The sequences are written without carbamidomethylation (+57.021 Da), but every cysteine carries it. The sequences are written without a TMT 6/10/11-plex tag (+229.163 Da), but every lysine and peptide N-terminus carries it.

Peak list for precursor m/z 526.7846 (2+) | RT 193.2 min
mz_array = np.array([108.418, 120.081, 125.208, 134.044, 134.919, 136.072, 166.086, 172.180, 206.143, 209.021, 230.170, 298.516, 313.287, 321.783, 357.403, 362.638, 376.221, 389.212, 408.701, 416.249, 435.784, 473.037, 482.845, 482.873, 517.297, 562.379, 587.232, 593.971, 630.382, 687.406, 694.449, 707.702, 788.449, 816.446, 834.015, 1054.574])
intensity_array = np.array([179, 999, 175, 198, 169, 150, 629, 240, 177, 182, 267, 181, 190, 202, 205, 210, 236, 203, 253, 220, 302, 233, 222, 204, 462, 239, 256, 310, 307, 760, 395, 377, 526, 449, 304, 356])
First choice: WTLGEAF
Estimated probability: 0.99
Alternatives: n/a
Modifications: only the fixed ones
Calculated mass: 1051.5541 Da
Explained intensity: 42%
Bonds covered: 6 of 6
Protein match: Uncharacterized protein (MGAL_10B001404, A0A8B6CWY0)
Residues: 306-312
Protein's organism: Mytilus galloprovincialis
Measured neutral mass: 1051.555 Da
Order taken from the database: none
Ion assignments: 166.09 y1 | 416.25 b1 | 517.30 b2 | 630.38 b3 | 687.41 b4 | 816.45 b5 | 788.45 a5 | 120.08 immonium F | 230.17 whole tag

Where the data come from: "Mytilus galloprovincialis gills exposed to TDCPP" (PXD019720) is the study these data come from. The sample comes from Mytilus galloprovincialis. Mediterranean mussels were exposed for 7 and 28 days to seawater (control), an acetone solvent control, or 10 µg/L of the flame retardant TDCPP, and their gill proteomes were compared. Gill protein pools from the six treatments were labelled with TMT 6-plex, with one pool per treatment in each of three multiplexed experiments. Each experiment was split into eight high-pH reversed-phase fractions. Recorded for this sample: run type: fraction series; material: gills; mixed conditions: control, solvent control (acetone) and TDCPP 10 µg/L at 7 and 28 days; extract: high pH reversed-phase peptide fraction; fraction: fraction 5. Enzyme: trypsin. Source instrument: LTQ Orbitrap Elite.